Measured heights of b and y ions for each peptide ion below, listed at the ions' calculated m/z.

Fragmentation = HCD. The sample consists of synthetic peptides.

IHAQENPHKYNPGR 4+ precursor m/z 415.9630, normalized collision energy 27
165.10 385 y3^2
175.12 154 y1
232.14 217 y2
251.15 634 b2
290.15 31 b5^2
291.16 33 y7^3
322.19 144 b3
323.51 744 y8^3
329.19 999 y3
347.17 25 b6^2
367.70 132 y6^2
436.23 651 y7^2
443.24 152 y4
447.22 101 y11^3
450.25 195 b4
470.90 383 y12^3
477.24 30 b12^3
484.76 885 y8^2
516.59 588 y13^3
528.27 81 b9^2
541.78 101 y9^2
579.29 217 b5
606.30 794 y5
609.80 155 b10^2
670.33 111 y11^2
693.33 88 b6
705.85 90 y12^2
734.39 322 y6
871.45 38 y7
968.51 51 y8

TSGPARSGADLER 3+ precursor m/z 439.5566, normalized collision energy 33
175.12 143 y1
189.09 102 b2
304.16 19 y2
417.25 131 y3
452.24 26 y8^2
487.75 77 y9^2
532.27 29 y4
536.28 303 y10^2
564.79 999 y11^2
603.31 17 y5
608.31 583 y12^2
660.33 17 y6
747.36 31 y7

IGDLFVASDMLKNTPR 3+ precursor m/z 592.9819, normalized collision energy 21
171.11 113 b2
272.17 6 y2
286.14 235 b3
308.18 5 y5^2
399.22 126 b4
430.24 29 y7^2
487.26 8 y4
487.76 18 y8^2
531.27 70 y9^2
546.29 109 b5
566.79 307 y10^2
615.36 9 y5
616.33 654 y11^2
645.36 44 b6
689.86 999 y12^2
716.40 21 b7
746.40 229 y13^2
803.92 511 y14^2
832.43 962 y15^2

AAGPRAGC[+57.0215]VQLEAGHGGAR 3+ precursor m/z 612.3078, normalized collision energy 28
143.08 77 b2
175.12 69 y1
200.10 17 b3
249.13 242 y5^2
277.64 104 y6^2
303.18 23 y3
313.16 287 y7^2
360.20 295 y4
371.18 164 b8^2
377.68 184 y8^2
420.71 278 b9^2
434.23 250 y9^2
453.26 17 b5
484.74 794 b10^2
497.26 240 y5
498.25 141 y10^2
541.28 311 b11^2
554.28 763 y6
605.80 239 b12^2
625.32 937 y7
641.32 70 b13^2
738.36 166 b15^2
741.35 382 b8
754.36 999 y8
766.87 53 b16^2
795.38 25 b17^2
818.41 20 y16^2
830.90 47 b18^2
840.41 568 b9
846.92 147 y17^2
867.44 702 y9
968.47 559 b10
995.50 180 y10
1081.56 103 b11
1210.60 75 b12
1281.64 24 b13
1338.66 72 b14

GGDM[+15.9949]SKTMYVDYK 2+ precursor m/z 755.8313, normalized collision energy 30
147.11 277 y1
230.08 165 b3
310.18 999 y2
377.11 100 b4
425.20 272 y3
464.14 55 b5
524.26 132 y8^2
524.27 132 y4
543.73 19 b10^2
592.24 71 b6
641.30 118 y10^2
687.33 116 y5
693.29 68 b7
698.81 25 y11^2
727.32 45 y12^2
818.38 133 y6
824.33 116 b8
919.42 286 y7
987.39 127 b9
1047.52 118 y8
1086.46 80 b10
1134.55 108 y9
1201.49 312 b11
1364.55 24 b12

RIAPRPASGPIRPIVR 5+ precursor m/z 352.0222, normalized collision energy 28
171.12 6 b3^2
175.12 143 y1
198.80 16 b5^3
242.67 17 y4^2
270.19 345 b2
274.19 37 y2
284.19 441 y7^3
297.70 228 b5^2
320.72 116 y5^2
341.23 70 b3
346.22 52 b6^2
377.26 759 y6^2
381.74 462 b7^2
387.27 14 y3
424.93 11 b12^3
425.26 225 b8^2
425.78 999 y7^2
438.28 5 b4
440.27 133 y12^3
453.77 436 b9^2
454.30 356 y8^2
457.28 12 b13^3
472.62 431 y13^3
484.32 178 y4
496.30 23 y14^3
497.81 92 y9^2
533.33 7 y10^2
581.86 57 y11^2
594.38 5 b5
691.44 4 b6

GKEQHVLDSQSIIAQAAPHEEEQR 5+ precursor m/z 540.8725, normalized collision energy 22
315.17 33 b3
403.87 49 b11^3
422.53 90 y11^3
432.22 30 y3
460.23 117 y12^3
462.71 133 y7^2
479.26 33 b13^3
498.23 98 y8^2
533.75 277 y9^2
561.78 148 b10^2
597.78 330 y10^2
605.30 673 b11^2
633.30 999 y11^2
661.84 577 b12^2
689.84 608 y12^2
718.38 168 b13^2
753.90 59 b14^2
789.90 49 y14^2
924.42 114 y7

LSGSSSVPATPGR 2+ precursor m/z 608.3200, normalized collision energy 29
175.12 70 y1
201.12 81 b2
258.14 30 b3
329.19 110 y3
345.18 33 b4
432.21 24 b5
501.28 20 y5
519.24 25 b6
598.33 999 y6
618.31 36 b7
697.40 84 y7
784.43 115 y8
871.46 89 y9
1015.52 90 y11
1102.55 39 y12

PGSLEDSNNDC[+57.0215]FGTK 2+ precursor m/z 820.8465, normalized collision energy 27
147.11 290 y1
155.08 381 b2
242.11 927 b3
248.16 200 y2
305.18 580 y3
355.20 470 b4
452.25 320 y4
484.24 706 b5
599.27 739 b6
612.28 670 y5
686.30 109 b7
727.31 264 y6
772.32 78 y14^2
800.34 95 b8
841.35 311 y7
914.39 90 b9
955.39 222 y8
1029.41 263 b10
1042.43 895 y9
1157.45 999 y10
1189.44 90 b11
1286.50 893 y11
1336.51 82 b12
1399.58 187 y12
1486.61 205 y13
1543.63 263 y14

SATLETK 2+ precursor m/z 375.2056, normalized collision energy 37
147.11 455 y1
159.08 415 b2
245.65 16 y4^2
248.16 999 y2
260.12 43 b3
377.20 243 y3
490.29 211 y4
591.33 180 y5
662.37 23 y6

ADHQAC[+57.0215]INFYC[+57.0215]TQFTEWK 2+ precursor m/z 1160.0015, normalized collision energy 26
324.13 240 b3
333.19 507 y2
452.19 517 b4
462.23 123 y3
523.23 485 b5
563.28 201 y4
683.26 279 b6
705.31 77 y10^2
710.35 190 y5
796.34 552 b7
838.41 55 y6
910.38 293 b8
939.46 188 y7
998.44 51 y15^2
1057.45 361 b9
1066.97 999 y16^2
1099.49 340 y8
1220.52 175 b10
1262.55 296 y9
1409.62 174 y10
1523.66 239 y11
1636.75 57 y12
1867.81 57 y14

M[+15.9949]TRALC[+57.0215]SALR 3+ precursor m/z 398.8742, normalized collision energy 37
175.12 790 y1
180.12 4 y3^2
203.10 17 b3^2
223.64 6 y4^2
238.62 21 b4^2
249.09 11 b2
288.20 361 y2
303.66 18 y5^2
359.24 380 y3
405.19 126 b3
446.27 999 y4
473.77 115 y8^2
476.23 172 b4
524.29 90 y9^2
589.31 151 b5
606.30 393 y5
719.39 69 y6
749.34 9 b6
790.42 101 y7

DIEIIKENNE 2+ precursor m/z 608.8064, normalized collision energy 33
148.06 999 y1
229.12 399 b2
262.10 38 y2
358.16 288 b3
471.24 54 b4
535.28 80 b9^2
633.28 161 y5
746.37 198 y6
859.45 120 y7
955.51 72 b8
988.49 106 y8

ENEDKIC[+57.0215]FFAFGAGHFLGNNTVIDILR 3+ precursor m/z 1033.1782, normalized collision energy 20
175.12 744 y1
244.09 196 b2
288.20 216 y2
401.29 836 y3
488.16 209 b4
516.31 243 y4
616.26 459 b5
629.40 282 y5
729.34 685 b6
756.42 631 y13^2
784.93 366 y14^2
820.45 198 y15^2
862.38 528 b15^2
889.37 193 b7
935.91 712 b16^2
958.01 409 y18^2
992.46 799 b17^2
1036.44 177 b8
1077.99 245 b19^2
1105.08 489 y20^2
1114.62 999 y10
1185.10 998 y21^2
1227.71 934 y11
1241.64 739 y22^2
1254.55 212 b10
1305.69 177 y23^2
1374.77 320 y12